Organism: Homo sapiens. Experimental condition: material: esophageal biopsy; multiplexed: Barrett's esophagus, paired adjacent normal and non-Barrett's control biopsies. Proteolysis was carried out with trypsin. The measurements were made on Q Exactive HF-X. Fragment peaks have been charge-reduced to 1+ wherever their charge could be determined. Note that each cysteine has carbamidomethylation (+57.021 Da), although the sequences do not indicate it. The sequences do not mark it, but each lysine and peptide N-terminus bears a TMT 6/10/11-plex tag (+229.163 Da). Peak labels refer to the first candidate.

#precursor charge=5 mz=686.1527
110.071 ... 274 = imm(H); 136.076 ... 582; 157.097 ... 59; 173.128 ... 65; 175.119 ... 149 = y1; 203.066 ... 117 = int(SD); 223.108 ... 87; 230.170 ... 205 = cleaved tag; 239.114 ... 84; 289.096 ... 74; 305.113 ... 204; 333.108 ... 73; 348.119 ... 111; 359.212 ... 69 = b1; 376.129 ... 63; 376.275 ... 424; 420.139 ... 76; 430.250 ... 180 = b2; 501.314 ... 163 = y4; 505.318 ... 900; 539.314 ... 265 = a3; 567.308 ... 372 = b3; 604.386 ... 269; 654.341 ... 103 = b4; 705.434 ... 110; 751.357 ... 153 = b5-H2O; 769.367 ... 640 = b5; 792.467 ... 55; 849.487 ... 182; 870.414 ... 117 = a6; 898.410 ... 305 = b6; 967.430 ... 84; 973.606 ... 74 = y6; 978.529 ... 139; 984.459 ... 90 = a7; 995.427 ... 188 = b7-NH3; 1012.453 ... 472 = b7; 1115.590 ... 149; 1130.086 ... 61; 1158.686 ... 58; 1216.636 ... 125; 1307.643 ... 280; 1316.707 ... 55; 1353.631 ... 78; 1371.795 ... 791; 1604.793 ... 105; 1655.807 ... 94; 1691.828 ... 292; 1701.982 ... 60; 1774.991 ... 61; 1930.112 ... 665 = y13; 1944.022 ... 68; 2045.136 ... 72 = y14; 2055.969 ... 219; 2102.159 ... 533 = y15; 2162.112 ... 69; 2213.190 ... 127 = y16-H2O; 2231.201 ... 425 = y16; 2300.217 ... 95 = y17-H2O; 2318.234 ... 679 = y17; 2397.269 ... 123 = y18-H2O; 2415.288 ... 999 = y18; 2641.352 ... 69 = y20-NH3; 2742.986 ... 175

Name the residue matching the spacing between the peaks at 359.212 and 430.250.
A gap of 71.038 fits alanine (A), residue mass 71.037.

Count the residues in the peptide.
25 amino acid residues.

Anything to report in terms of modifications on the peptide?
No modification to report.

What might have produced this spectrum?
EAHSDENPSEGDGAVNKEEKDVNLR [confident]

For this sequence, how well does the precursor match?
Theory gives m/z 686.1526; the error is then +0.1 ppm.

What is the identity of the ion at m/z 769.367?
The peak at m/z 769.367 is the ion b5, which here means the first 5 residues (EAHSD), charge 1+.

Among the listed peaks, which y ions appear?
y1, y4, y6, y13, y14, y15, y16, y17 and y18.